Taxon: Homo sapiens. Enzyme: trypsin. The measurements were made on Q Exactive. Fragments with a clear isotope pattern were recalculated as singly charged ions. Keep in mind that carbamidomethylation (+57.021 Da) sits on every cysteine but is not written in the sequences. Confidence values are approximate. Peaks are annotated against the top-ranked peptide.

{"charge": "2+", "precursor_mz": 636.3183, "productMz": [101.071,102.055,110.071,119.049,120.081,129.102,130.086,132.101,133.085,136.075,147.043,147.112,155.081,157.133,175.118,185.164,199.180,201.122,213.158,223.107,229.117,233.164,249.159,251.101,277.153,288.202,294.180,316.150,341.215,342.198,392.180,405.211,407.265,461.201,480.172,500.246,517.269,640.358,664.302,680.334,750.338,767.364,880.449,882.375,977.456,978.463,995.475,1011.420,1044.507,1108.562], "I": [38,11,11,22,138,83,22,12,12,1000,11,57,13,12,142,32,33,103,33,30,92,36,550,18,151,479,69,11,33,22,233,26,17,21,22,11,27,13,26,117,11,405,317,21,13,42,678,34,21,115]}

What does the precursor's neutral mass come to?
1270.622 Da, which is the difference m/z − 1.00728 multiplied by 2.

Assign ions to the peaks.
Y immonium 136.075
y1 175.118
int(LS) 201.122
int(SY-CO) 223.107
int(LD) 229.117
a2 249.159
int(SY) 251.101
b2 277.153
y2 288.202
int(DLS) 316.150
b3 392.180
int(SYND) 480.172
y4-NH3 500.246
y4 517.269
y5 680.334
y6-NH3 750.338
y6 767.364
y7 880.449
y8-H2O 977.456
y8 995.475
y9 1108.562

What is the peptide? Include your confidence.
YLDLSYNDIR (0.99)

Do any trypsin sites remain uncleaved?
Zero missed sites.

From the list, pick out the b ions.
b2 and b3.

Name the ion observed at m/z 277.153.
For m/z 277.153, the assignment is b2: the first 2 residues (YL), charge 1+.

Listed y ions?
y1, y2, y4, y5, y6, y7, y8 and y9.